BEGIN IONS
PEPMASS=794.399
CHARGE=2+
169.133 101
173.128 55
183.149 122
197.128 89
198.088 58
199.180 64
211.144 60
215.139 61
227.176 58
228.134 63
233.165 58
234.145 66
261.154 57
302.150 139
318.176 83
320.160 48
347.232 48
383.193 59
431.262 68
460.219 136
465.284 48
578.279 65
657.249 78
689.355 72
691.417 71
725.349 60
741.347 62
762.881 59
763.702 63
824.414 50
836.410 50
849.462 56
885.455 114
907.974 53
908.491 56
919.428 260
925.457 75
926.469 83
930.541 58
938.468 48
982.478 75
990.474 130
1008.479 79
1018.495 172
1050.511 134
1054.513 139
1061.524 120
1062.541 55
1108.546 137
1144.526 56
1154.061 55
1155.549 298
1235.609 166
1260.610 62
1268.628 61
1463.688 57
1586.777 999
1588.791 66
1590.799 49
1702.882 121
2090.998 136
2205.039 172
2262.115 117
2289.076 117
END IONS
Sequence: ATFLTETVFNTTDK, 0.90
Theoretical neutral mass: 1586.7828 Da
Intensity explained: 14%
Bond coverage: 7 of 13
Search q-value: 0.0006
Neutral mass: 1586.783 Da
Order taken from the database: A1-F3, N10-K14
What each peak is: y(10) 1155.549, y(9) 1054.513, b(3)-H2O 302.150, y(8) 925.457, y(5) 578.279, y(11) 1268.628, y(6) 725.349, y(7) 824.414, b(3) 320.160

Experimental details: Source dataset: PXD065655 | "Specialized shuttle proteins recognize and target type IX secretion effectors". In terms of species, the sample is from Flavobacterium johnsoniae. Conditions of this sample: strain: CJ1827 (streptomycin-resistant derivative of ATCC 17061); material: cell lysate; medium: Casitone Yeast Extract (CYE); extract: anti-GFP co-immunoprecipitation after DSSO cross-linking. Protein cleavage by trypsin. Spectrometer: Q Exactive Plus. Peaks come from MaxQuant's processed lists, in which most multiply charged fragments are given as 1+.